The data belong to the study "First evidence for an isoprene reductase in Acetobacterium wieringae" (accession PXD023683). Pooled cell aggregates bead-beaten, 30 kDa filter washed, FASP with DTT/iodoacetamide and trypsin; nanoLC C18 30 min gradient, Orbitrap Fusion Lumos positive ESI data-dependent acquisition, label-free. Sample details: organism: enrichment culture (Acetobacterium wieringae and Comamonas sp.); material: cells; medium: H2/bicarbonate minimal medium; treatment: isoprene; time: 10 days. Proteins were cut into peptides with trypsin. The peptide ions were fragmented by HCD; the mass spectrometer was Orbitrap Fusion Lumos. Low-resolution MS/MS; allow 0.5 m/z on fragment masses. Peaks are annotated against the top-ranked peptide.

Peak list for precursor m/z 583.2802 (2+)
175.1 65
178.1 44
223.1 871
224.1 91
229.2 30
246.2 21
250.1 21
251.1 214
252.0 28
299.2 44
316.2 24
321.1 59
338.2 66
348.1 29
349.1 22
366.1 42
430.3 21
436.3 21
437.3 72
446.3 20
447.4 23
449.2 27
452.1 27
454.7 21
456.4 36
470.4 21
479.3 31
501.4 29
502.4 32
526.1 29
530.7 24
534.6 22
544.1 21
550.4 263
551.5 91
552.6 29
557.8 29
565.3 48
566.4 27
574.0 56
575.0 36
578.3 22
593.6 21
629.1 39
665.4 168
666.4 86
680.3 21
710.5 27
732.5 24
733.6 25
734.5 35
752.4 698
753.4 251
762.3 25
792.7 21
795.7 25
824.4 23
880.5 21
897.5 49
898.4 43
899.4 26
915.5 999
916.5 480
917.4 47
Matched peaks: 175.1 (y1) | 223.1 (a2) | 251.1 (b2) | 338.2 (y2) | 437.3 (y3) | 501.4 (b4) | 550.4 (y4) | 551.5 (y4+i) | 665.4 (y5) | 666.4 (y5+i) | 734.5 (y6-H2O) | 752.4 (y6) | 753.4 (y6+i) | 897.5 (y7-H2O) | 915.5 (y7) | 916.5 (y7+i)
Candidate: SYYSDLVYR (confident)
Modifications: none | Molecular formula: C54H76N12O17 | Theoretical neutral mass: 1164.5451 Da | Cleavages seen: 7 of 8 | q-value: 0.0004 | Precursor neutral mass: 1164.546 Da | Residues whose order the peaks leave open: S1-Y2